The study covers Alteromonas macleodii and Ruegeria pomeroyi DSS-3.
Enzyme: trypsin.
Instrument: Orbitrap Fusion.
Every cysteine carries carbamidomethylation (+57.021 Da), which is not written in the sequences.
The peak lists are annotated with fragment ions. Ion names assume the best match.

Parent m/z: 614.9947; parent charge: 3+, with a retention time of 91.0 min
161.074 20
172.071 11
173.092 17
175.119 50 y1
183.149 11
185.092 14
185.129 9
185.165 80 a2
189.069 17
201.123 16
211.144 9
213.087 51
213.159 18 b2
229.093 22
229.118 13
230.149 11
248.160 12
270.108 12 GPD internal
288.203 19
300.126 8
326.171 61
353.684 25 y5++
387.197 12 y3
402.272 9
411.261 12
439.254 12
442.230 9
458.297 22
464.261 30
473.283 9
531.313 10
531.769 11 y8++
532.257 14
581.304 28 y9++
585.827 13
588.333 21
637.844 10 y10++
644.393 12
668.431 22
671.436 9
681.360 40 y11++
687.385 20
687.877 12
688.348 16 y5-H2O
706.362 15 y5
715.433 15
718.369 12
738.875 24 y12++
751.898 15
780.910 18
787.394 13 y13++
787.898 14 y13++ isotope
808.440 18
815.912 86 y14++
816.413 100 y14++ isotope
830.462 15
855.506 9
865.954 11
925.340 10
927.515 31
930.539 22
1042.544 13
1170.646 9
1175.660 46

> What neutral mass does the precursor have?
Using (m/z − 1.00728) × 3, the mass is 1841.962 Da.

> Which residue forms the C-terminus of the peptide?
R (arginine).

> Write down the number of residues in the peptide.
A total of 16 residues.

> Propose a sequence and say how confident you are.
VIGPDSLVIQDYRPDR (confident)

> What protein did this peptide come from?
Lipoprotein (HW564_15435, A0A850LLG2, Ruegeria pomeroyi), residues 60 to 75.

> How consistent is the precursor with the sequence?
Calculated m/z: 614.9951; error: -0.7 ppm.